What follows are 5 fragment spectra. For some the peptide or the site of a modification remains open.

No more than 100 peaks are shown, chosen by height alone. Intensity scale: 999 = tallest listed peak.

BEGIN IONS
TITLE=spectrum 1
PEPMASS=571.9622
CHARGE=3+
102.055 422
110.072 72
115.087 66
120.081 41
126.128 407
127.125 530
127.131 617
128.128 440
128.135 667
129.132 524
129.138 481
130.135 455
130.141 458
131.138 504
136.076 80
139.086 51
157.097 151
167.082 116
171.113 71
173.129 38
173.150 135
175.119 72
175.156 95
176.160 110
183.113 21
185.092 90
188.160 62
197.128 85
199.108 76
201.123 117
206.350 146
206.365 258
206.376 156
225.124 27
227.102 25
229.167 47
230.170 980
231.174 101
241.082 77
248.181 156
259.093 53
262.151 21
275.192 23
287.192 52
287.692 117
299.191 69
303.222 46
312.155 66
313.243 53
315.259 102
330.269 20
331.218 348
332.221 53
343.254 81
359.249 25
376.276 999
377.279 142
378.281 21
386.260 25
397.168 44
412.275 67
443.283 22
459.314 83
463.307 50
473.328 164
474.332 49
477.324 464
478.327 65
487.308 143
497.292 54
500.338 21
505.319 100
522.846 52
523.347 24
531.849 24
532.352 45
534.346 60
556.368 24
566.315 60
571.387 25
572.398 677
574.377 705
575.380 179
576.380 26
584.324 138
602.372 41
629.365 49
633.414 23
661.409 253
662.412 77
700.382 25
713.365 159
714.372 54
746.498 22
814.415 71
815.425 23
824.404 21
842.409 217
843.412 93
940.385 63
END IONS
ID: (tmt)-TPS(ph)SEEISPTK(tmt)
Estimated confidence: uncertain
Lower-ranked matches: (tmt)-TPSS(ph)EEISPTK(tmt), outside chance
Organism: Homo sapiens
Peak annotations (best match): y1 (376.276) | y2 (477.324) | y3 (574.377) | y3(2+) (287.692) | y4 (661.409) | b1 (331.218) | b6 (940.385) | y1-NH3 (359.249) | y2-H2O (459.314) | y3-H2O (556.368) | b3-H3PO4 (497.292) | b4-H3PO4 (584.324) | b5-H3PO4 (713.365) | b6-H3PO4 (842.409) | a1 (303.222) | immonium E (102.055) | whole tag (230.170) | reporter ion (126.128) | reporter ion (127.125) | reporter ion (127.131) | reporter ion (128.128) | reporter ion (128.135) | reporter ion (129.132) | reporter ion (129.138) | reporter ion (130.135) | reporter ion (130.141) | reporter ion (131.138) | whole tag+i (231.174) | b1+i (332.221) | y1+i (377.279) | y1+2i (378.281) | y2+i (478.327) | y3+i (575.380) | y3+2i (576.380) | y4+i (662.412) | b5-H3PO4+i (714.372) | b6-H3PO4+i (843.412)

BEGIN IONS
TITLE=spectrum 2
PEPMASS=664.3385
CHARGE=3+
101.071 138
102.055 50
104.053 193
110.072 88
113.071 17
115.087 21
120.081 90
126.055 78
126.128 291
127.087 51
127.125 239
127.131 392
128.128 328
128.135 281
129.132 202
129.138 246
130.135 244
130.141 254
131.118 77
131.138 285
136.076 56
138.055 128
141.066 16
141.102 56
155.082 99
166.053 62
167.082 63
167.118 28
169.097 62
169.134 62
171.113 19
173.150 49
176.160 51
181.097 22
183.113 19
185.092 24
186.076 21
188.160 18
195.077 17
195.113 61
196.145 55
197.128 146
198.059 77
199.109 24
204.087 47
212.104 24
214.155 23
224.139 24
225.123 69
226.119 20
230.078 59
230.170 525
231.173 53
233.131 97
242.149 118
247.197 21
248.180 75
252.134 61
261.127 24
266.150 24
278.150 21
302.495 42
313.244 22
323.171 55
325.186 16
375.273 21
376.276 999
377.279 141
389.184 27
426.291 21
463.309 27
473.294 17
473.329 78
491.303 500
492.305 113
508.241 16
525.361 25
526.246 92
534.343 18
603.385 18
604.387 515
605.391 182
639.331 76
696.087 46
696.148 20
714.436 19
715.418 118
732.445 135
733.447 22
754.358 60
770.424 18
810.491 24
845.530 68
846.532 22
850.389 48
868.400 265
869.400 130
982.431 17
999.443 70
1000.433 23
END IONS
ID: none found

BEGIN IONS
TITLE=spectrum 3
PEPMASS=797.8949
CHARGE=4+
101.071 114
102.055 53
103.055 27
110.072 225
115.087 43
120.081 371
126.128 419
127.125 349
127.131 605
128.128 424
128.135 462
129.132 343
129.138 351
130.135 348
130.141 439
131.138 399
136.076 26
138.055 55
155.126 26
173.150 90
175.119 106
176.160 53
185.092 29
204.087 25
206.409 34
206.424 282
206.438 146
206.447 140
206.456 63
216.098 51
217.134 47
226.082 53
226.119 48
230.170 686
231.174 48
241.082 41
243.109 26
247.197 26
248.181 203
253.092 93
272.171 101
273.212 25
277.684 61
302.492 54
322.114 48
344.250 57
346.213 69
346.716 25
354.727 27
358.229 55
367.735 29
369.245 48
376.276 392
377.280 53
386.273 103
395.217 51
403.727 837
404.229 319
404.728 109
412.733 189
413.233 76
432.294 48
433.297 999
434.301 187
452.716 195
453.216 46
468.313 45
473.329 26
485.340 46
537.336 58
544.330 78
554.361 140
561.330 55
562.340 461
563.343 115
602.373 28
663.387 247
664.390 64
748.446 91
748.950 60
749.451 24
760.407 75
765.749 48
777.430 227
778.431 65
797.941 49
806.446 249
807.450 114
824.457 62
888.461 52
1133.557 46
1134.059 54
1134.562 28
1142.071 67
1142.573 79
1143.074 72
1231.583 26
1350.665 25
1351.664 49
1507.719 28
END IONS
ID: unassigned

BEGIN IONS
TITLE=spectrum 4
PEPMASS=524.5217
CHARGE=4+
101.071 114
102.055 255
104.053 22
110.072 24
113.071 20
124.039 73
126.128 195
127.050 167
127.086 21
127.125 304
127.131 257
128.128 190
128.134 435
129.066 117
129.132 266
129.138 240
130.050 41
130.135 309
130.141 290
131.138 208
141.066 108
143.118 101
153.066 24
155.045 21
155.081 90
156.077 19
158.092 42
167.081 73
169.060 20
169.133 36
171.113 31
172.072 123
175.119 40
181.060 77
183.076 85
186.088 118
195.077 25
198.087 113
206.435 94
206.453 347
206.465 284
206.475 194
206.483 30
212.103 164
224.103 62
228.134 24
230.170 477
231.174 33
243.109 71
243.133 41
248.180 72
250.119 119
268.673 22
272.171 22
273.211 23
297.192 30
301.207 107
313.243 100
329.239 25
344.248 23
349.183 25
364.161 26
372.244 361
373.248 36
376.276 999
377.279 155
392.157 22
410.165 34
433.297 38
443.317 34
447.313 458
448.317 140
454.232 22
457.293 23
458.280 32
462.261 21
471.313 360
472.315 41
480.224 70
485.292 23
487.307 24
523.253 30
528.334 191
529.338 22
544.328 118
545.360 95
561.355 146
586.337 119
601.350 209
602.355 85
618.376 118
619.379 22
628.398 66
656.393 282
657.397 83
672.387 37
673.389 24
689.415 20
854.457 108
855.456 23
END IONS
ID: (tmt)-AAVGQES(ph)PGGLEAGNAK(tmt) selected as M+1
Estimated confidence: secure
Organism: Homo sapiens
Peak annotations: y1 (376.276) | y2 (447.313) | y3 (561.355) | y4 (618.376) | y5 (689.415) | b1 (301.207) | b2 (372.244) | b3 (471.313) | b4 (528.334) | b5 (656.393) | y3-NH3 (544.328) | y4-NH3 (601.350) | y5-NH3 (672.387) | b7-H3PO4 (854.457) | a1 (273.211) | a2 (344.248) | a3 (443.317) | a5 (628.398) | int(PG-CO) (127.086) | int(AG) (129.066) | int(AV-CO) (143.118) | int(PG) (155.081) | int(GQ-CO) (158.092) | int(AV) (171.113) | int(GN) (172.072) | int(GQ) (186.088) | int(PGG) (212.103) | int(AVG) (228.134) | int(AGN) (243.109) | int(LE) (243.133) | int(PGGLE) (454.232) | immonium Q (101.071) | immonium E (102.055) | whole tag (230.170) | reporter ion (126.128) | reporter ion (127.125) | reporter ion (127.131) | reporter ion (128.128) | reporter ion (128.134) | reporter ion (129.132) | reporter ion (129.138) | reporter ion (130.135) | reporter ion (130.141) | reporter ion (131.138) | whole tag+i (231.174) | b2+i (373.248) | y1+i (377.279) | y2+i (448.317) | b3+i (472.315) | b4+i (529.338) | y4-NH3+i (602.355) | y4+i (619.379) | b5+i (657.397) | y5-NH3+i (673.389) | b7-H3PO4+i (855.456)

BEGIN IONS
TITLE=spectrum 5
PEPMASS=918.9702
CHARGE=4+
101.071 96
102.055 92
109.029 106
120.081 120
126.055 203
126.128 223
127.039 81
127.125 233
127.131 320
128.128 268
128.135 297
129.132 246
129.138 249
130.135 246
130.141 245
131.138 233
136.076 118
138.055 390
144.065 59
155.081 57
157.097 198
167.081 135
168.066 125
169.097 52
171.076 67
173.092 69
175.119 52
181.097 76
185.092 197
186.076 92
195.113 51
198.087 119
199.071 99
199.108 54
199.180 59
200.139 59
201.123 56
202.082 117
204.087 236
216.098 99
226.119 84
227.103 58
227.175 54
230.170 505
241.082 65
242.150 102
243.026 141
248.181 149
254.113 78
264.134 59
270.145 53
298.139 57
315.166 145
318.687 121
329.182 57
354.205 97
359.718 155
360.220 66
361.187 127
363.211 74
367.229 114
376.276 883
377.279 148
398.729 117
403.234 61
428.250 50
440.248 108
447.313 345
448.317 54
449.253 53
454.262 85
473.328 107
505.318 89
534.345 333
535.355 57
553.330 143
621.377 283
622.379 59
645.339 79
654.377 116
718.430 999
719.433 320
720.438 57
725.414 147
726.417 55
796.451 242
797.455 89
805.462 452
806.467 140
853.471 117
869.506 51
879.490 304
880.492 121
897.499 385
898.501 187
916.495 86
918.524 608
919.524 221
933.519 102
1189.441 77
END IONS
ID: unidentified

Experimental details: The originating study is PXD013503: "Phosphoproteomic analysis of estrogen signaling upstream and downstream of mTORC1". Species sampled: Homo sapiens. Cells digested with trypsin, TMT-labelled, phosphopeptide-enriched and fractionated; LC-MS/MS on a Q Exactive. Sample details: strain: MCF-7; material: cells; mixed conditions: estrogen; estrogen plus rapamycin. Instrument = Q Exactive.